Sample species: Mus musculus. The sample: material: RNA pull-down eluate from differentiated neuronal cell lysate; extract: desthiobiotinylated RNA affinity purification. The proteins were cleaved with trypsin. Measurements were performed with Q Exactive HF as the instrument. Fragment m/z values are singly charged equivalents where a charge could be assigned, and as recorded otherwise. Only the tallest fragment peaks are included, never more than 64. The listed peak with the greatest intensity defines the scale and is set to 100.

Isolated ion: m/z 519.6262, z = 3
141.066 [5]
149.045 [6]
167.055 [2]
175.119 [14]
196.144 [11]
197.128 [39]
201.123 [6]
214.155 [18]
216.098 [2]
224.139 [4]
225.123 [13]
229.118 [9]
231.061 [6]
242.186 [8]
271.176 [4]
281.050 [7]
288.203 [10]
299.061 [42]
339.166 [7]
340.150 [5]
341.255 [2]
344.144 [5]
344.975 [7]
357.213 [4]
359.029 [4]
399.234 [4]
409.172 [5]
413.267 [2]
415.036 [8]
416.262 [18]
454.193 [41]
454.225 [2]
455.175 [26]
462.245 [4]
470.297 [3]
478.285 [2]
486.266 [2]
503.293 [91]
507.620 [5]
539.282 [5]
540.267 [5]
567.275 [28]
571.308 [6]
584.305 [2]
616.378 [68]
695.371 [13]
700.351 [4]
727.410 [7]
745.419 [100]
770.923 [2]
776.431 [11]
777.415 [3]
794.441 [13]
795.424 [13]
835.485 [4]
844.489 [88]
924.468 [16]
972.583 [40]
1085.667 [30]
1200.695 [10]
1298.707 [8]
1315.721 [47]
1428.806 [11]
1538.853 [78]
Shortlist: {"QLDDLKVELSQLR": "99%"}
Mods: none
Chemical formula: C67H117N19O23
Precursor error: -0.1 ppm
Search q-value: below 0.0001
Protein match: Large ribosomal subunit protein uL29 (Rpl35, Q6ZWV7)
Residues: 20-32
Order not shown by the fragments: none
Peak identities:
141.066 [5] unassigned
149.045 [6] unassigned
167.055 [2] unassigned
175.119 [14] y1
196.144 [11] unassigned
197.128 [39] unassigned
201.123 [6] int LS
214.155 [18] a2
216.098 [2] int SQ
224.139 [4] b2-H2O
225.123 [13] b2-NH3
229.118 [9] int LD
231.061 [6] int DD
242.186 [8] int LK
271.176 [4] y2-NH3
281.050 [7] unassigned
288.203 [10] y2
299.061 [42] unassigned
339.166 [7] b3-H2O
340.150 [5] b3-NH3
341.255 [2] int LKV
344.144 [5] int LDD
344.975 [7] unassigned
357.213 [4] int DLK
359.029 [4] unassigned
399.234 [4] y3-NH3
409.172 [5] unassigned
413.267 [2] unassigned
415.036 [8] unassigned
416.262 [18] y3
454.193 [41] b4-H2O
454.225 [2] unassigned
455.175 [26] b4-NH3
462.245 [4] b8-H2O^2
470.297 [3] int LKVE
478.285 [2] y8-NH3^2
486.266 [2] y4-NH3
503.293 [91] y4
507.620 [5] unassigned
539.282 [5] unassigned
540.267 [5] unassigned
567.275 [28] b5-H2O
571.308 [6] b10^2
584.305 [2] unassigned
616.378 [68] y5
695.371 [13] b6-H2O
700.351 [4] unassigned
727.410 [7] y6-H2O
745.419 [100] y6
770.923 [2] unassigned
776.431 [11] unassigned
777.415 [3] unassigned
794.441 [13] b7-H2O
795.424 [13] b7-NH3
835.485 [4] unassigned
844.489 [88] y7
924.468 [16] b8-NH3
972.583 [40] y8
1085.667 [30] y9
1200.695 [10] y10
1298.707 [8] unassigned
1315.721 [47] y11
1428.806 [11] y12
1538.853 [78] unassigned